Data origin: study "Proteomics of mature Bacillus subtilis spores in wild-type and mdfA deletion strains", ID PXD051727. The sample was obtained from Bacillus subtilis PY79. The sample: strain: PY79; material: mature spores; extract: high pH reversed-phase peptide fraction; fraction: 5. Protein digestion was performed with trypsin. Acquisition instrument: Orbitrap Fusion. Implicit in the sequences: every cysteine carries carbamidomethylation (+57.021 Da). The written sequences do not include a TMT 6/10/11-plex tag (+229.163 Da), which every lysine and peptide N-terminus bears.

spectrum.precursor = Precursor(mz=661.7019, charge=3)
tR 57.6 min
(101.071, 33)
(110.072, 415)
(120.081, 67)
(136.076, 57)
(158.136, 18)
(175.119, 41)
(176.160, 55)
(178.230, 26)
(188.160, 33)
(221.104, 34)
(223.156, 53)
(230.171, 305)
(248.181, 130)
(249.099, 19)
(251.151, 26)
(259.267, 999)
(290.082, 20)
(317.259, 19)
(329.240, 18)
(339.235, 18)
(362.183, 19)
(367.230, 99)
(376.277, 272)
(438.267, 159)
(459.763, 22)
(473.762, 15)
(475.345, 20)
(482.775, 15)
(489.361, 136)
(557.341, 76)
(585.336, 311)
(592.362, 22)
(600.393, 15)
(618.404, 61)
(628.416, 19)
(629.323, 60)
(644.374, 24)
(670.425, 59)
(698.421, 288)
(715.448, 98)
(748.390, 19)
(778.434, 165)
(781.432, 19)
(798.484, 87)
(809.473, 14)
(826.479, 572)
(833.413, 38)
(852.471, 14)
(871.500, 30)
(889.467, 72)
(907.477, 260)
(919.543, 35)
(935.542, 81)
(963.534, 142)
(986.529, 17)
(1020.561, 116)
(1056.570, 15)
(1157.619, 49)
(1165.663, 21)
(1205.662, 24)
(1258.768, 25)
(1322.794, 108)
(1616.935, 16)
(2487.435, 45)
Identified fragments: 376.277 = y1 +K, 489.361 = y2 +I, 618.404 = y3 +E, 778.434 = y4 +C, 907.477 = y5 +E, 1020.561 = y6 +I, 1157.619 = y7 +H, 367.230 = b1 +H, 438.267 = b2 +A, 585.336 = b3 +F, 698.421 = b4 +L, 826.479 = b5 +Q, 963.534 = b6 +H, 1205.662 = b8 +IE, 600.393 = y3-18, 889.467 = y5-18, 473.762 = b6-17^2+, 339.235 = a1, 557.341 = a3, 670.425 = a4, 798.484 = a5, 935.542 = a6, 223.156 = internal-HI-28, 251.151 = internal-HI, 290.082 = internal-EC, 101.071 = imm(Q), 110.072 = imm(H), 120.081 = imm(F), 230.171 = whole tag
ID: HAFLQHIECEIK, confident, 99%
PTMs: only the fixed ones; Molecular formula: C84[13C]8H145N21[15N]2O23S; Theoretical neutral mass: 1982.0813 Da; Explained intensity: 65%; Protein's organism: Bacillus subtilis; Order taken from the database: none